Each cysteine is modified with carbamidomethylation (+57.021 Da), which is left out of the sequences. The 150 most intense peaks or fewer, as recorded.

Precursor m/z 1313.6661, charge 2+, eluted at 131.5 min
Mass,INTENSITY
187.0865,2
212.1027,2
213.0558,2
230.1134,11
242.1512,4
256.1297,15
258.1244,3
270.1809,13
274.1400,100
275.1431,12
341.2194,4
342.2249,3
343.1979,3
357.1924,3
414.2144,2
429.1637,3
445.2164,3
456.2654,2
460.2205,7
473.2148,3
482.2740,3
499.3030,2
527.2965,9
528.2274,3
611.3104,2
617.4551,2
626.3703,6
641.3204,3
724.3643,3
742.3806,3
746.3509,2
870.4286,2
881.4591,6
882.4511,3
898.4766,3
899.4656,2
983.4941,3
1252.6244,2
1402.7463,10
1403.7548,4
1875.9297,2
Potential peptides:
1) GIVAWVNGTPTDDVLTQIQTGWPAS | fairly confident, 90%
Molecular formula: C118H180N30O38
Monoisotopic mass: 2625.3075 Da
Interpreted peaks: 212.1027 internal TQ-H2O | 230.1134 internal TQ | 242.1512 internal QI | 256.1297 y3-H2O | 258.1244 internal AW | 270.1809 b3 | 274.1400 y3 | 275.1431 y3 isotope | 341.2194 b4 | 343.1979 internal LTQ | 357.1924 internal VAW | 429.1637 internal PTDD | 460.2205 y4 | 473.2148 internal QTGW | 499.3030 a5 | 527.2965 b5 | 528.2274 internal PTDDV | 626.3703 b6 | 746.3509 y7 | 881.4591 b9-NH3 | 898.4766 b9

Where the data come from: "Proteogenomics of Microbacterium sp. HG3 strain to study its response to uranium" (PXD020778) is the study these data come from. Taxon: Microbacterium sp. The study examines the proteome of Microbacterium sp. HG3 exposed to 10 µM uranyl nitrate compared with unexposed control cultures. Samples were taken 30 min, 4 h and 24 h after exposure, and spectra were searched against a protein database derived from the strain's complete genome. Digested with trypsin. What were the spectra measured on? Q Exactive HF.